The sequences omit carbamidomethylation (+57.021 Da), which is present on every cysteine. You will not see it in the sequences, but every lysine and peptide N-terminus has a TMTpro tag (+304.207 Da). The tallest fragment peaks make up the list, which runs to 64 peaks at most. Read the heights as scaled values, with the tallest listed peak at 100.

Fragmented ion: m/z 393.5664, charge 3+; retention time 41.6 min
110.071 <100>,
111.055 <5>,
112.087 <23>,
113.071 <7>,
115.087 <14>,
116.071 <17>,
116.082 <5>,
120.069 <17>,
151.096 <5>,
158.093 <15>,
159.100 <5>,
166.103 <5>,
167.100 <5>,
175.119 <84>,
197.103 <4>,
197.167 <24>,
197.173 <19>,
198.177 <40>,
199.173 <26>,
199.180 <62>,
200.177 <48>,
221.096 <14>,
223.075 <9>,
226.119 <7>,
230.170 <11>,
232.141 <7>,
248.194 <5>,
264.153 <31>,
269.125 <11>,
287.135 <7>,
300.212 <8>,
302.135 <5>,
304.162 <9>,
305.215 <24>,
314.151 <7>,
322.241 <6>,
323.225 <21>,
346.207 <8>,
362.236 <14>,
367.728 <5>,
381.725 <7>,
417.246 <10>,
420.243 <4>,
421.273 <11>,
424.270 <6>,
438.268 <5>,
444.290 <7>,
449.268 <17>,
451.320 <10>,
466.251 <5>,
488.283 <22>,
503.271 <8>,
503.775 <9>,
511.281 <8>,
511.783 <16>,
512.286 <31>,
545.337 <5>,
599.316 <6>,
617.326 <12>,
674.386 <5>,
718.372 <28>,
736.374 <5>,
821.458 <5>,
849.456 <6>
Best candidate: RTEALER 50% or RTEAIER 50%
The I/L forms fit the peaks equally well.
Precursor neutral mass: 1177.677 Da
Fragment matches (first sequence): 112.087 = Imm-R-NH3, 158.093 = y1-NH3+, 175.119 = y1+, 287.135 = y2-NH3+, 302.135 = int(TEA), 304.162 = y2+, 305.215 = whole tag, 346.207 = b3++, 381.725 = b4++, 417.246 = y3+, 438.268 = b5++, 488.283 = y4+, 545.337 = b2-NH3+, 599.316 = y5-H2O+, 617.326 = y5+, 674.386 = b3-NH3+, 718.372 = y6+

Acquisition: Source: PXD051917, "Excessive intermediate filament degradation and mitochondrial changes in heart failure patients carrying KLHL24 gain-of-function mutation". The sample is from Homo sapiens. Protease used: trypsin. Fragmentation was carried out by HCD, with Orbitrap Exploris 480 as the instrument.